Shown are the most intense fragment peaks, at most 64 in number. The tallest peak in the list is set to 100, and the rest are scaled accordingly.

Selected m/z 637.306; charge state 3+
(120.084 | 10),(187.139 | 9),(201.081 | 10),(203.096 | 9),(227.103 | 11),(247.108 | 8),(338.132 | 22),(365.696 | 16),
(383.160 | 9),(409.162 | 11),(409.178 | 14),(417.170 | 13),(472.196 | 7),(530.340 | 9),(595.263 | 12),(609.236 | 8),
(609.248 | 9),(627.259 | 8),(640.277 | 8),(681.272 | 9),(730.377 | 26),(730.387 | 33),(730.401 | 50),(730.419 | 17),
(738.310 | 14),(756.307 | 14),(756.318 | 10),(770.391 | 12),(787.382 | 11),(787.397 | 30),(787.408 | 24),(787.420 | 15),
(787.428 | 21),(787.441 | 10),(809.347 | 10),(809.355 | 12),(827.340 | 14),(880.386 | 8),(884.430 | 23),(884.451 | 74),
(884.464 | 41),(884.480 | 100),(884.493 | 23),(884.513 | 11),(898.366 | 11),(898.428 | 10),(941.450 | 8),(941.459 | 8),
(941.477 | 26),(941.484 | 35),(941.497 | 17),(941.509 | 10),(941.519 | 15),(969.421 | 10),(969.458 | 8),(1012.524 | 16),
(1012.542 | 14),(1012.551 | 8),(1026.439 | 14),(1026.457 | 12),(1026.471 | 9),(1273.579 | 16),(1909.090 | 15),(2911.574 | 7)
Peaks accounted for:
| m/z | ion |
|---|---|
| 227.103 | b2 |
| 338.132 | b3-H2O |
| 365.696 | y6 2+ |
| 409.178 | b4-H2O |
| 530.340 | y4 |
| 609.248 | b6-H2O |
| 627.259 | b6 |
| 730.387 | y6 |
| 756.307 | b7 |
| 770.391 | y7-NH3 |
| 787.408 | y7 |
| 809.347 | b8-H2O |
| 827.340 | b8 |
| 884.464 | y8 |
| 898.366 | b9 |
| 941.484 | y9 |
| 969.421 | b10 |
| 1012.524 | y10 |
| 1026.439 | b11 |
Rank 1: EPEAEAEAAAGPGPCERLL
Posterior probability: 99%
Alternative assignments: -
Mods: none
Formula: C80H128N22O30S
Explained intensity: 30%
Bonds covered: 10 of 18
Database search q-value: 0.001
Species: Homo sapiens
Neutral mass: 1908.896 Da
Stretches of unproven order: E1-P2, E3-A6, P14-C15, E16-L19

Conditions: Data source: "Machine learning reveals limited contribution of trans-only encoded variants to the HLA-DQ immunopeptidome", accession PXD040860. Sample: Homo sapiens. Experimental condition: run type: fraction series; strain: IHW09090; material: HLA-homozygous B lymphoblastoid cells; medium: RPMI with 15% fetal bovine serum and sodium pyruvate; extract: HLA-DQ-bound peptides (SPVL3 antibody affinity eluate); fraction: RP-HPLC fraction 21. Take into account that no protease digestion was applied to these peptides. Which instrument? TripleTOF 5600.